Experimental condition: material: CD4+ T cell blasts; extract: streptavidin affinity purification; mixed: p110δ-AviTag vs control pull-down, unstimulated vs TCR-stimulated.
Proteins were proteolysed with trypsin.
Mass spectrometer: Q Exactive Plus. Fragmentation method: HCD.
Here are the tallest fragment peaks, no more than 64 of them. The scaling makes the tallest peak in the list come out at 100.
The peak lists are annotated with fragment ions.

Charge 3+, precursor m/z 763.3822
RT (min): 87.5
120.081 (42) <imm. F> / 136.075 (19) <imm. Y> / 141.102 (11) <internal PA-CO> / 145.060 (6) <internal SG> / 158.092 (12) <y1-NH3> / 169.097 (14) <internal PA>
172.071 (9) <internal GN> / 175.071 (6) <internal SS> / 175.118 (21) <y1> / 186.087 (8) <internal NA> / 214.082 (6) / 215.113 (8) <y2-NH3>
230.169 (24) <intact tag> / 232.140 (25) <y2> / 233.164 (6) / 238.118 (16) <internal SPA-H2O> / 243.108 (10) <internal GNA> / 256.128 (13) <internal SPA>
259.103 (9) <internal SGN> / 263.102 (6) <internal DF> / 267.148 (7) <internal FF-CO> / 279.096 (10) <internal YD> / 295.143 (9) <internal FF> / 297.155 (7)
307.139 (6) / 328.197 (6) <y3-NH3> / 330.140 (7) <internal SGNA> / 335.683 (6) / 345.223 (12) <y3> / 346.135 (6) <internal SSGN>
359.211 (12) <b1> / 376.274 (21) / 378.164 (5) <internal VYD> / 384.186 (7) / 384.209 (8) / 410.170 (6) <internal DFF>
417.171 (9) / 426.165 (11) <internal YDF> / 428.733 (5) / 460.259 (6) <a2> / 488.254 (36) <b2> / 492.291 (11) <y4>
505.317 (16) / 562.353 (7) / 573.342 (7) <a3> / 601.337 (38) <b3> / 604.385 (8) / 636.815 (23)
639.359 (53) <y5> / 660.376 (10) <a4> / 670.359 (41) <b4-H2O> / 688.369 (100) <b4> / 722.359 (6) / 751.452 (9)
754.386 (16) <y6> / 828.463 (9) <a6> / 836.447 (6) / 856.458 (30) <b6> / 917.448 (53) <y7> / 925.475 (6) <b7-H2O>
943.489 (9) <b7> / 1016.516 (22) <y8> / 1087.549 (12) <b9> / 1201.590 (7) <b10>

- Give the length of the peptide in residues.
  Length: 19 residues.

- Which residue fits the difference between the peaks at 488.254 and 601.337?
  The observed gap, 113.083, agrees with the residue mass of leucine or isoleucine (L/I), 113.084.

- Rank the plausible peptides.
  (+229.16)-EELSPASSGNAVYDFFIGR 0.99

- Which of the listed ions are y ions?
  y1, y2, y3, y4, y5, y6, y7 and y8.

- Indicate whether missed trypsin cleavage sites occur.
  Count: 0.

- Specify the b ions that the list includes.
  b1, b2, b3, b4, b6, b7, b9 and b10.